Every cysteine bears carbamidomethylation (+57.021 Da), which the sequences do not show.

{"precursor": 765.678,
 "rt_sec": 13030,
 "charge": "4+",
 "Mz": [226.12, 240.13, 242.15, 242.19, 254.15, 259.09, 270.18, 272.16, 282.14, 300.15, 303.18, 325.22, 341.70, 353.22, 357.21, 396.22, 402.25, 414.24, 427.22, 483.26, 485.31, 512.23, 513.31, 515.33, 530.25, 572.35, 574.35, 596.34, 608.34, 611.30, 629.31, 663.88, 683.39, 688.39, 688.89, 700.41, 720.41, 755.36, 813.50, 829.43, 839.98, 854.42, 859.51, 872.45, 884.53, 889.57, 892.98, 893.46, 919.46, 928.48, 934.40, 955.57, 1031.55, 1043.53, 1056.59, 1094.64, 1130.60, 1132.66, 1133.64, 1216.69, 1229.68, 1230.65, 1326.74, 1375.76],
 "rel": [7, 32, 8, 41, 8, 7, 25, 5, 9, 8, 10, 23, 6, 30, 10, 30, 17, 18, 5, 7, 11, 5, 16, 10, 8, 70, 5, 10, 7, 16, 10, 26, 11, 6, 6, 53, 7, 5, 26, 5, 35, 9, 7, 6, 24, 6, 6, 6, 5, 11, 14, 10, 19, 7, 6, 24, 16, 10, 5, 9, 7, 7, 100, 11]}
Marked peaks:
GLV internal 270.18
a3 272.16
b3-H2O 282.14
b3 300.15
y2 303.18
TAAL internal 357.21
y3 402.25
b5-H2O 512.23
y4 515.33
b5 530.25
y5 572.35
b6-H2O 611.30
b6 629.31
y6-NH3 683.39
y6 700.41
b8-H2O 755.36
y7 813.50
b9-H2O 854.42
y8 884.53
y9 955.57
y20 2+ 1094.64
Top candidate: GLEETVGSVPALRPQLIQDTAALQGLVQR
Conf.: highly likely
Modifications: none
Share of listed intensity explained: 37%
Bonds covered: 12 of 28
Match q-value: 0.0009

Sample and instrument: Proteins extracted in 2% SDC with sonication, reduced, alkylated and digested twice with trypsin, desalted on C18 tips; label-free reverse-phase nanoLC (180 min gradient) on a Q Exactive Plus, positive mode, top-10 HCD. Sample conditions: organism: Synechococcus; treatment: cyanophage infection. Proteolytic enzyme: trypsin. Tandem mass spectra were obtained by HCD.